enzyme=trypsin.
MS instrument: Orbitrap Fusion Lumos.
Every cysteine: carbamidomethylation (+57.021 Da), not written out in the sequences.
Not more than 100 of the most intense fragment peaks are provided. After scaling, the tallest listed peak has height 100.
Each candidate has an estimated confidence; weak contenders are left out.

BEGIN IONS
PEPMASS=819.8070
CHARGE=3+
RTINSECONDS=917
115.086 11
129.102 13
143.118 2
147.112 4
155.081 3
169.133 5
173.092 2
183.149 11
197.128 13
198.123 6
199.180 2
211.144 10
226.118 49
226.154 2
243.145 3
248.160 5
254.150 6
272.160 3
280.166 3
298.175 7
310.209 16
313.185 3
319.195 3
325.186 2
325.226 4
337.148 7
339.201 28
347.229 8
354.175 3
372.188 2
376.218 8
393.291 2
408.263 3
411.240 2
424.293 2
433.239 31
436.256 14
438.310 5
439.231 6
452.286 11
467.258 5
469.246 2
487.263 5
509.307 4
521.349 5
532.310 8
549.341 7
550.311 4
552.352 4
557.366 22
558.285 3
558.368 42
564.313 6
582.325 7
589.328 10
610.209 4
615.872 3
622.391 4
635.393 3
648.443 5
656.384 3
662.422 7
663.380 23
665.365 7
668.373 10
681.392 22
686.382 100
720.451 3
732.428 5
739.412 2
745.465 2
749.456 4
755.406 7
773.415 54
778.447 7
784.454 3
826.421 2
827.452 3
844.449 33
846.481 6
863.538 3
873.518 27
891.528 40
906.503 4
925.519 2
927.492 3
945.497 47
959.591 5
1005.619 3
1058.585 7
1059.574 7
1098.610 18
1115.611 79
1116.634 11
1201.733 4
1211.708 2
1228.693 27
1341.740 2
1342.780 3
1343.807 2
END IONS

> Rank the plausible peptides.
ENKPVIPLPQILGLTASPGVGGATK, probable; alternatively ENKPIVPLPQILGLTASPGVGGATK, outside chance
The peaks leave doubt about the order of one residue pair.

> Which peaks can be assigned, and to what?
129.102 y1-H2O
147.112 y1
155.081 int PG
169.133 int PV-CO
173.092 int TA
183.149 int IP-CO
197.128 int PV
211.144 int IP
226.118 b4-H2O^2
226.154 int KP
243.145 int NK
248.160 y2
254.150 int PGV
272.160 int GLT
310.209 int PVI
319.195 y3
339.201 int LPQ
354.175 b3-H2O
372.188 b3
376.218 y4
433.239 y5
436.256 int PLPQ
438.310 int KPVI
439.231 int PGVGGA
452.286 int LPQI
469.246 b4
509.307 int PQILG
532.310 y6
549.341 int PLPQI
550.311 b10-NH3^2
589.328 y7
622.391 int PQILGL
662.422 int PLPQIL
663.380 b6-H2O
668.373 y8-H2O
681.392 b6
686.382 y8
755.406 y9-H2O
773.415 y9
778.447 b7
844.449 y10
863.538 a8
873.518 b8-H2O
891.528 b8
927.492 y11-H2O
945.497 y11
1058.585 y12
1115.611 y13
1116.634 b10
1211.708 b11-H2O
1228.693 y14

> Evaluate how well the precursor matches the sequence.
The theoretical value, m/z 819.8074, yields a relative error of -0.4 ppm.

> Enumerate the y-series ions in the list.
y1, y2, y3, y4, y5, y6, y7, y8, y9, y10, y11, y12, y13 and y14.

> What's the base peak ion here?
m/z 686.382 corresponds to y8, i.e. the last 8 residues (PGVGGATK), charge 1+.

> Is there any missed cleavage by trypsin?
None were missed.